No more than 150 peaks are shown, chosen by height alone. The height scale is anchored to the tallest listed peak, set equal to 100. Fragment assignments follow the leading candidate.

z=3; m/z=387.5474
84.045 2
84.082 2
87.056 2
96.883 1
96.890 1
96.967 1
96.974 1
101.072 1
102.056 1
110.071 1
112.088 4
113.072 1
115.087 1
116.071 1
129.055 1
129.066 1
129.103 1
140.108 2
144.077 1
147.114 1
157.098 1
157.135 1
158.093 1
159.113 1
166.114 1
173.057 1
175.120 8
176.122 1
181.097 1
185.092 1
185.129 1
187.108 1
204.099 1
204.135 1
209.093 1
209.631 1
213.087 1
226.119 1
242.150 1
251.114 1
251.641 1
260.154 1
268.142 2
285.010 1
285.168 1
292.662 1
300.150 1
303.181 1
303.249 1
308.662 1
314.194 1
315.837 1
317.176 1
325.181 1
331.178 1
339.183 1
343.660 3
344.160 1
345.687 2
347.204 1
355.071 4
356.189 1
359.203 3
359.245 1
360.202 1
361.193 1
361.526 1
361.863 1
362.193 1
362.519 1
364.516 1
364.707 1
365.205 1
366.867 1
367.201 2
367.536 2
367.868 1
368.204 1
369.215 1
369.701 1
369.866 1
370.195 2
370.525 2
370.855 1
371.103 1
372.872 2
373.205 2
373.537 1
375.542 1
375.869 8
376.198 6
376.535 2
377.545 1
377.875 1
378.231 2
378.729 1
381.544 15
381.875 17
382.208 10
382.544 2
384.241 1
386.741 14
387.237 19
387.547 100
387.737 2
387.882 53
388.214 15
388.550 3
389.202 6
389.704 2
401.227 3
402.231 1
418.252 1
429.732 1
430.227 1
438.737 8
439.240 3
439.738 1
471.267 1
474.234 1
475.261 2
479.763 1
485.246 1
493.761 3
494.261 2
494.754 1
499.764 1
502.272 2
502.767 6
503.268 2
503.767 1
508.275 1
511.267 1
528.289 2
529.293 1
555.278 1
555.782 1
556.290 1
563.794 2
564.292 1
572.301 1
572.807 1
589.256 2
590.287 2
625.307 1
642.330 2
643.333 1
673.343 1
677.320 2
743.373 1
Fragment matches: y1 +R (175.120), y2²⁺ +R (166.114), y3 +S (418.252), y3²⁺ (209.631), y4²⁺ +T (260.154), y5²⁺ +N (317.176), y6²⁺ +G (345.687), y7²⁺ +S (389.202), y8²⁺ +V (438.737), b2 +QR (285.168), b3 +V (384.241), b4 +S (471.267), b5 +G (528.289), b6 +N (642.330), b9²⁺ +TSR (493.761), y1-NH3 (158.093), y2-NH3 (314.194), y3-NH3 (401.227), y4-NH3 (502.272), y4-NH3²⁺ (251.641), y5-NH3²⁺ (308.662), y6-NH3 (673.343), y8-H2O²⁺ (429.732), y8-NH3²⁺ (430.227), y9-NH3²⁺ (508.275), b2-NH3 (268.142), b5-NH3 (511.267), b6-NH3 (625.307), b9-NH3²⁺ (485.246), a1 (101.072), parent-H2O³⁺ (381.544), parent-NH3³⁺ (381.875), parent³⁺ (387.547), internal VS-CO (159.113), internal VS (187.108), imm. Q-NH3 (84.045), imm. N (87.056), imm. R-NH3 (112.088), y1 iso1 (176.122), parent-NH3³⁺ iso1 (382.208), parent-NH3³⁺ iso2 (382.544), parent³⁺ iso1 (387.882), parent³⁺ iso2 (388.214), parent³⁺ iso3 (388.550), y7²⁺ iso1 (389.704), y3-NH3 iso1 (402.231), y8²⁺ iso1 (439.240), y8²⁺ iso2 (439.738), b9²⁺ iso1 (494.261), b5 iso1 (529.293), b6 iso1 (643.333)
Matches: {"QRVSGNTSRR": "99%"}
Mods: none; Monoisotopic mass: 1159.6170 Da; Precursor mass error: +2.9 ppm; Intensity explained: 65%; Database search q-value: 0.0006; Organism: Homo sapiens; Precursor neutral mass: 1159.620 Da; Stretches of unproven order: Q1-R2

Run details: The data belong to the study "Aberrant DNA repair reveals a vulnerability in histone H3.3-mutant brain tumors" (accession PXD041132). Sample origin: Homo sapiens. Sample conditions: strain: U2OS; material: cells (histone gel bands from total extract). Proteolytic enzyme: trypsin. Tandem mass spectra were obtained on Q Exactive HF by means of HCD fragmentation.